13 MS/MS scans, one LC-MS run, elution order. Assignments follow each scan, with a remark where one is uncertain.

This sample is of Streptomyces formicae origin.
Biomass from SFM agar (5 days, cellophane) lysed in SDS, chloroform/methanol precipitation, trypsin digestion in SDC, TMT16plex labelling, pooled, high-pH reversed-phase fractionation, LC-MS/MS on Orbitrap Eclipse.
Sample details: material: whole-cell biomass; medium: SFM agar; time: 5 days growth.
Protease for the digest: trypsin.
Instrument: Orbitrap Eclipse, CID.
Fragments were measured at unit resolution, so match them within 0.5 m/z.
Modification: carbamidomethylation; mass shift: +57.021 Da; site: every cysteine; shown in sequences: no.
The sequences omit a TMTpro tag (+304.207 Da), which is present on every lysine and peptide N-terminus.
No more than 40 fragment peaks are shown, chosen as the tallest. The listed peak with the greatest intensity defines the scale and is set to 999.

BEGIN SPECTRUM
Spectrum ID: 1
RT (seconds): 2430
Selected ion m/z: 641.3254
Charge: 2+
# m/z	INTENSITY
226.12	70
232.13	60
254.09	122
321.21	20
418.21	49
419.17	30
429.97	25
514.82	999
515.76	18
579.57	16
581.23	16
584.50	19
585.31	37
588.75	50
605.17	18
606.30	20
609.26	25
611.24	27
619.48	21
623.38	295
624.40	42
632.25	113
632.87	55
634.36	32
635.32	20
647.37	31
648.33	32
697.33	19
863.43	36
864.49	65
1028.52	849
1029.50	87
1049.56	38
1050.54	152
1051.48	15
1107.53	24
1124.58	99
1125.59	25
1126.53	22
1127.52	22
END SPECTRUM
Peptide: NLDTDADGR with an M+1 precursor
P(correct): 90%
Alternatives: none
Mods: only the fixed ones; Intensity explained: 7%; Protein match: Spore coat protein A (KY5_6301, A0A291QHW4); Residues: 240-248
Assigned peaks: {"232.13": "y2", "418.21": "y4", "619.48": "a3", "634.36": "y6", "647.37": "b3", "863.43": "b5", "1049.56": "b7"}

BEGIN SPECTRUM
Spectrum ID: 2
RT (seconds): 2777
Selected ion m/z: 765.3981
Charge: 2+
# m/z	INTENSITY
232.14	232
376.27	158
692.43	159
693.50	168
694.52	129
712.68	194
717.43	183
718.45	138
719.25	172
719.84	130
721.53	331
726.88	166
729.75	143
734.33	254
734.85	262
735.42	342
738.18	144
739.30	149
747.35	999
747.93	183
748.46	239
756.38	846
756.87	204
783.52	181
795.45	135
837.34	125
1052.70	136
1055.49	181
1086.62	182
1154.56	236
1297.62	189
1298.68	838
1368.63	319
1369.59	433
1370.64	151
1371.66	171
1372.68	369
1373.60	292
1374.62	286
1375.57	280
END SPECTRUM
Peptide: unknown

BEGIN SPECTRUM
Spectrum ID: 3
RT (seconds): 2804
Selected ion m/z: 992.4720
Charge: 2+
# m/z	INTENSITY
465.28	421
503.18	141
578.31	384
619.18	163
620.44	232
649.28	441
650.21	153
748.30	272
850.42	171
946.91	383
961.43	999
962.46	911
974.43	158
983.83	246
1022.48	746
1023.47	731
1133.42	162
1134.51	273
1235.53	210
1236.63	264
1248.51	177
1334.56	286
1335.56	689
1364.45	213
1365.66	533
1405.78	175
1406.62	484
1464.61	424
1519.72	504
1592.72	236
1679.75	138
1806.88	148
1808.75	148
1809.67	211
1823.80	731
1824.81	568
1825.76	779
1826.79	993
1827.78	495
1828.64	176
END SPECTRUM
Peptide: CLASN[Deamidated]GDNVEVQGCR
P(correct): 45%
Alternatives: CLASNGDN[Deamidated]VEVQGCR (35%); CLASNGDNVEVQGCR with an M+1 precursor (10%)
The 1 Da shift has two readings: isotope or deamidation.
Protein match: Ricin B lectin domain-containing protein (KY5_6830, A0A291QJV3); Residues: 45-59
Assigned peaks, assuming the first: {"465.28": "b1", "503.18": "y4-NH3", "578.31": "b2", "619.18": "y5", "649.28": "b3", "650.21": "b3 iso1", "748.30": "y6", "961.43": "y8", "1133.42": "y10", "1236.63": "b9", "1248.51": "y11", "1335.56": "y12", "1365.66": "b10", "1406.62": "y13", "1464.61": "b11", "1519.72": "y14", "1592.72": "b12", "1809.67": "b14"}

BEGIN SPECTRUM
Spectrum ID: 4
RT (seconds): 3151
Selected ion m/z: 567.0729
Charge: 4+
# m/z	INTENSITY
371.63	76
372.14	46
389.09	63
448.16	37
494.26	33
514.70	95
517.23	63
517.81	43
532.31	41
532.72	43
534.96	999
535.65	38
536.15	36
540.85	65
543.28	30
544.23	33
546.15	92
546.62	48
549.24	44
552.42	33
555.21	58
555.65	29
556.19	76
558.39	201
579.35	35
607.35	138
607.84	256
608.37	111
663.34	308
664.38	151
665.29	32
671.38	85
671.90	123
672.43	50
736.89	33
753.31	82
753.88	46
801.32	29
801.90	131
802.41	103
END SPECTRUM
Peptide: DAATPYQGAVELHKR with an M+1 precursor
P(correct): 95%
Alternatives: none
Mods: only the fixed ones; Intensity explained: 51%; Protein match: Putative secreted tripeptidylaminopeptidase (KY5_0355c, A0A291Q1H4); Residues: 455-469
Assigned peaks: {"534.96": "y11^3", "607.84": "y8^2", "663.34": "b4", "664.38": "b4 iso1", "671.90": "y9^2", "753.31": "y10^2", "801.90": "y11^2"}

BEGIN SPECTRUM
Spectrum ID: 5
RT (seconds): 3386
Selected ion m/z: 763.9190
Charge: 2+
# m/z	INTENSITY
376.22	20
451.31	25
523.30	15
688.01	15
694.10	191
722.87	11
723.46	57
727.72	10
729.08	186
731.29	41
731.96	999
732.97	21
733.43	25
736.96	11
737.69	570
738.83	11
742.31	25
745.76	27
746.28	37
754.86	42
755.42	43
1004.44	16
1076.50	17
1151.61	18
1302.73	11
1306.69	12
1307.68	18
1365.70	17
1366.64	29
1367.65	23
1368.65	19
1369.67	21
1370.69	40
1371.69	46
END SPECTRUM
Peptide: AFNGM[Oxidation]YAK with an M+1 precursor
P(correct): 35%
Alternatives: AFN[Deamidated]GM[Oxidation]YAK (15%)
The 1 Da shift has two readings: isotope or deamidation.
Assigned peaks, assuming the first: {"451.31": "y1", "694.10": "b4", "1004.44": "b6"}

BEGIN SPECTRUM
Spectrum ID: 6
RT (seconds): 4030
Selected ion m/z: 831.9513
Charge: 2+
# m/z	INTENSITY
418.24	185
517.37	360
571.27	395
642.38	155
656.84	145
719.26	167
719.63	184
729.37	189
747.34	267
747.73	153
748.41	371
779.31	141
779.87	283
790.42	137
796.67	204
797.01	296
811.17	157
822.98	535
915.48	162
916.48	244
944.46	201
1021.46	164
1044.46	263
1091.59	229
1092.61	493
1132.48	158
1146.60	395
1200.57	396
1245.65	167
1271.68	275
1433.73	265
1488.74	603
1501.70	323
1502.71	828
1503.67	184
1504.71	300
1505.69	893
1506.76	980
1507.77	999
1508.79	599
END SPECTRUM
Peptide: SAGVQ[Deamidated]WSAPLADR
P(correct): 65%
Alternatives: none
Assigned peaks: {"571.27": "y5", "642.38": "y6", "729.37": "y7", "748.41": "b5", "822.98": "prec-H2O^2", "915.48": "y8", "916.48": "b6-H2O", "1021.46": "b7", "1044.46": "y9", "1092.61": "b8", "1200.57": "y11", "1271.68": "y12", "1488.74": "b12"}

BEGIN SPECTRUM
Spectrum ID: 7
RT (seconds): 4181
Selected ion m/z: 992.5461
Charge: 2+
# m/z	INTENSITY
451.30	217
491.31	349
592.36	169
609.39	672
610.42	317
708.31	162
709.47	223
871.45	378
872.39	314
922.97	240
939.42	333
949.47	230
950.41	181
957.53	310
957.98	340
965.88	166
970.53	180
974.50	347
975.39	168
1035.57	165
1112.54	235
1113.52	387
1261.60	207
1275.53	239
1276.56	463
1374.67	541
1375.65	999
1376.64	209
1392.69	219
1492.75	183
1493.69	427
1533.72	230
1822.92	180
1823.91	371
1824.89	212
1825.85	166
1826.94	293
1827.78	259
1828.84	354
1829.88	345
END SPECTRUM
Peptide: WTQTQYYVGTK with an M+1 precursor
P(correct): 98%
Alternatives: none
Mods: only the fixed ones; Intensity explained: 31%; Protein match: Serine/threonine protein phosphatase PstP (KY5_4101c, A0A291QBN8); Residues: 367-377
Assigned peaks: {"451.30": "y1", "491.31": "b1", "592.36": "b2", "609.39": "y3", "610.42": "y3 iso1", "708.31": "y4", "871.45": "y5", "949.47": "b5", "1112.54": "b6", "1275.53": "b7", "1374.67": "b8", "1492.75": "y10"}

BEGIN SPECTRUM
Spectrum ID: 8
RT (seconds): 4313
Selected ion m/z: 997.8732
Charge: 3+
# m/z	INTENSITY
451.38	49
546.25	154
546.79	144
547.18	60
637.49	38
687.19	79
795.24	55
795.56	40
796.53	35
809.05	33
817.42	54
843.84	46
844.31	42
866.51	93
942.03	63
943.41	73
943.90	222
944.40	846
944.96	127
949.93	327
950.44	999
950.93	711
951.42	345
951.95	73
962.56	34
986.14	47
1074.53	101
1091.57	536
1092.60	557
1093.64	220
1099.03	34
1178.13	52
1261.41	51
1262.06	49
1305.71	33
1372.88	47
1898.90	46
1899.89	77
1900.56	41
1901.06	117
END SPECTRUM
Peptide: VANEVGAEGQLGGQANVPGAAGTWK with an M+2 precursor
P(correct): 85%
Alternatives: none
Mods: only the fixed ones; Intensity explained: 32%; Protein match: Circadian input-output histidine kinase CikA (KY5_5876, A0A291QHD3); Residues: 376-400
Assigned peaks: {"451.38": "y1", "546.25": "y8^2", "637.49": "y2", "795.56": "y4", "817.42": "b5", "866.51": "y5", "950.44": "b17^2", "1074.53": "b8", "1091.57": "y8", "1372.88": "b11", "1898.90": "b17"}

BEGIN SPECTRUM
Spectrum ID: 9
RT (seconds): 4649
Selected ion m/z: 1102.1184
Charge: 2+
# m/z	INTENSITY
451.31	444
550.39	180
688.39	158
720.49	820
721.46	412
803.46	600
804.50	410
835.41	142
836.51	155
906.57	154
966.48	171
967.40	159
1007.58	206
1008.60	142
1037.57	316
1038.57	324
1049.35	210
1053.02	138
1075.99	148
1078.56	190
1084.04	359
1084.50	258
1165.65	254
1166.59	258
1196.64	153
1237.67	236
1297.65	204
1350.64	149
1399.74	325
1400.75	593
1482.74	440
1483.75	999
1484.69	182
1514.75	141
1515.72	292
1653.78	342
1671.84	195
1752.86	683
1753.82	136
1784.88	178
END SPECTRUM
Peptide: NLGVDYASATADGLVK with an M+1 precursor
P(correct): 70%
Alternatives: N[Deamidated]LGVDYASATADGLVK (30%)
The 1 Da shift has two readings: isotope or deamidation.
Protein match: PNPLA domain-containing protein (KY5_6746c, A0A291QJW7); Residues: 262-277
Assigned peaks, assuming the first: {"451.31": "y1", "550.39": "y2", "688.39": "b4", "720.49": "y4", "721.46": "y4 iso1", "803.46": "b5", "835.41": "y5", "906.57": "y6", "966.48": "b6", "1007.58": "y7", "1008.60": "y7 iso1", "1037.57": "b7", "1078.56": "y8", "1165.65": "y9", "1350.64": "b11-NH3", "1399.74": "y11", "1482.74": "b12", "1514.75": "y12"}

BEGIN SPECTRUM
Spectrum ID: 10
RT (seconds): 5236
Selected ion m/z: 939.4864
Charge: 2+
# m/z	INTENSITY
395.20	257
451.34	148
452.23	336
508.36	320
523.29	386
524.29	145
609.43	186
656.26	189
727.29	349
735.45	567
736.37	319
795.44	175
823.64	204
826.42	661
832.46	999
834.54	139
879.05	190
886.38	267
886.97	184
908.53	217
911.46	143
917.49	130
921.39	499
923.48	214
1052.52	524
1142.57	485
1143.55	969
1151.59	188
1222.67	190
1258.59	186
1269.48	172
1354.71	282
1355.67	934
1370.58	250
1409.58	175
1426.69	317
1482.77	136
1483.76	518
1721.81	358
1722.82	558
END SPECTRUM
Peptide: no reliable match

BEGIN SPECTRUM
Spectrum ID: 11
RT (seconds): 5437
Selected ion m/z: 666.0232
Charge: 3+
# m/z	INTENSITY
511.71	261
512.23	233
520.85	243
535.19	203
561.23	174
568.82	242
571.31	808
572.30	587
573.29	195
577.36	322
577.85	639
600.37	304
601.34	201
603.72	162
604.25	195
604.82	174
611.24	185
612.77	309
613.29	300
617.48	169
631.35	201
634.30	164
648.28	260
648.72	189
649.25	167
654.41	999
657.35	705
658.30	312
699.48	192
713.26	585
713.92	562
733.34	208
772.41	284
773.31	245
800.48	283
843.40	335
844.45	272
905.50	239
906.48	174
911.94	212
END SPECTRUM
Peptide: LSEVGDYQDLPIWR with an M+1 precursor
P(correct): 50%
Alternatives: none
Assigned peaks: {"571.31": "y4", "634.30": "b3", "713.26": "b10^2", "733.34": "b4", "772.41": "b5-H2O", "905.50": "b6", "906.48": "b6 iso1"}

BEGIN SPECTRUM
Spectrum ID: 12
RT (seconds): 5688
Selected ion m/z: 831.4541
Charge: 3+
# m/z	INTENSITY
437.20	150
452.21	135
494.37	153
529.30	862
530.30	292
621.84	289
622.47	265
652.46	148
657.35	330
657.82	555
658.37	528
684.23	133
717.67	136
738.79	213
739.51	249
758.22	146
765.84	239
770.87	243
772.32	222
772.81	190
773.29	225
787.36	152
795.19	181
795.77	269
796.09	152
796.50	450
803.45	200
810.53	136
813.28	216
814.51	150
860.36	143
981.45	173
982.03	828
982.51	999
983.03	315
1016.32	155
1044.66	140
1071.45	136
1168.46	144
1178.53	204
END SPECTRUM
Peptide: TVVVAVLAGGAAYELN[Deamidated]EPEGAR with an M+1 precursor
P(correct): 60%
Alternatives: none
Assigned peaks: {"529.30": "y5", "530.30": "y5 iso1", "621.84": "b11^2", "657.82": "b12^2", "658.37": "y6", "773.29": "y7", "803.45": "b14^2", "860.36": "b15^2", "982.51": "b17^2", "1178.53": "y10"}

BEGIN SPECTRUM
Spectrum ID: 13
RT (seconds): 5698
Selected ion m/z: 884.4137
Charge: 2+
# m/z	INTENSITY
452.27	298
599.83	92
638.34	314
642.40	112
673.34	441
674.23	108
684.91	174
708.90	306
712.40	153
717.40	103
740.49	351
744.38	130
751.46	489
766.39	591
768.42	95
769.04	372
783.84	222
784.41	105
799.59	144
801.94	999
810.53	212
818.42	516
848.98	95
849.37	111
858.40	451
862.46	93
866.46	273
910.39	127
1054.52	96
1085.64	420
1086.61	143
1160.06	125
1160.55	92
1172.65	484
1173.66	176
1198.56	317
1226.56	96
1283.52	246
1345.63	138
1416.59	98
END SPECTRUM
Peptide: FYENPDQFADAF
P(correct): 90%
Alternatives: none
Mods: only the fixed ones; Intensity explained: 16%; Protein match: Catalase-peroxidase (katG, A0A291Q0V3); Residues: 398-409
Assigned peaks: {"452.27": "b1", "744.38": "b3", "858.40": "b4", "910.39": "y8", "1198.56": "b7", "1345.63": "b8", "1416.59": "b9"}